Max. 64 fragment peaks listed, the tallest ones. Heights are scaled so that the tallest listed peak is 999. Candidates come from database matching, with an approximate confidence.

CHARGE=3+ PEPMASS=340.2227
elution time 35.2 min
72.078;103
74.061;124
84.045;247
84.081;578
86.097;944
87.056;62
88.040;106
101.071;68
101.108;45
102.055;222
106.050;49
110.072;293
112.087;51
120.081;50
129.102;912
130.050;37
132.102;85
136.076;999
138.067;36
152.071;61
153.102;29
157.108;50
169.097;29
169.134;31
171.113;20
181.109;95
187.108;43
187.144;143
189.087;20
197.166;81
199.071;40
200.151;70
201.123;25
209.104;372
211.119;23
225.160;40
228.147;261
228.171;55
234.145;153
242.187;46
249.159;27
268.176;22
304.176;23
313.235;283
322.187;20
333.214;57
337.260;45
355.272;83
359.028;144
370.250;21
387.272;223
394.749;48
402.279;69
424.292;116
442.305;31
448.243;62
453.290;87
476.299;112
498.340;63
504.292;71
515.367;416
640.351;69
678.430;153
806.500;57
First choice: RALYKRVL, confident
Chemical formula: C47H83N15O10
Monoisotopic mass: 1017.6447 Da
Matched intensity: 49%
Backbone bonds with an ion: 6 of 7
Organism: Homo sapiens
Precursor neutral mass: 1017.646 Da
Residues the ladder does not order: R1-A2
Peak identities: y1+ 132.10; y3+ 387.27; y4+ 515.37; y5+ 678.43; b2+ 228.15; b4+ 504.29; b6++ 394.75; y3-NH3+ 370.25; y4-NH3+ 498.34; b2-NH3+ 211.12; a2+ 200.15; a3+ 313.24; a4+ 476.30; immonium K-NH3 84.08; immonium L/I 86.10; immonium K 101.11; immonium R-NH3 112.09; immonium Y 136.08

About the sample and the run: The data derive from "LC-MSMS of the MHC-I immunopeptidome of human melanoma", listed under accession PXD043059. The material is from Homo sapiens. Enzyme field: none; sample not digested. Acquired on orbitrap.